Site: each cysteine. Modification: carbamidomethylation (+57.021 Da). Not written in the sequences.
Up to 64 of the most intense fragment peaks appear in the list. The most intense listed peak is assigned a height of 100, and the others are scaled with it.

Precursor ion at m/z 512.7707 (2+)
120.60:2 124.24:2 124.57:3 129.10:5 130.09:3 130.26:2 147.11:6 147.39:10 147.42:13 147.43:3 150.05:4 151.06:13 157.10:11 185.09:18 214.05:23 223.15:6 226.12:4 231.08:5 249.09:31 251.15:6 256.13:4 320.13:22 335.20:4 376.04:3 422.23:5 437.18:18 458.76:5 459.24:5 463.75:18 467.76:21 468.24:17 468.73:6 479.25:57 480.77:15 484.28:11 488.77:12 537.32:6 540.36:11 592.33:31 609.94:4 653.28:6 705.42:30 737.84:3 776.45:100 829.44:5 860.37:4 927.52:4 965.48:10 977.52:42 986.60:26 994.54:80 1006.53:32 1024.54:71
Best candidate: TM[Oxidation]ALIGSSTK
Probability: 0.99
Also possible: none found
Calculated mass: 1023.5270 Da
Mass error: -0.2 ppm
From protein: Multifunctional fusion protein (LOC113493698, A0A7E5VGP8)
Taxon: Trichoplusia ni
Observed mass: 1023.527 Da
Peak labels: 776.45 y8, 1024.54 prec, 479.25 y5, 592.33 y6, 249.09 b2, 705.42 y7, 320.13 b3, 185.09 b2-CH4SO, 147.11 y1, 422.23 y4, 129.10 y1-H2O, 231.08 b2-H2O, 335.20 y3, 256.13 b3-CH4SO, 130.09 y1-NH3

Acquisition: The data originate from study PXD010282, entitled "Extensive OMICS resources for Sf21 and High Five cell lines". Species listed for the study: Spodoptera frugiperda and Trichoplusia ni. Sample details: strain: High Five; material: cells; extract: tryptic peptides, high pH reversed-phase prefractionated; method: MaxQuant Andromeda peak list, HCD FTMS. Proteins were cut into peptides with trypsin. The peak lists were processed by MaxQuant, which moves fragments of known charge to their 1+ m/z.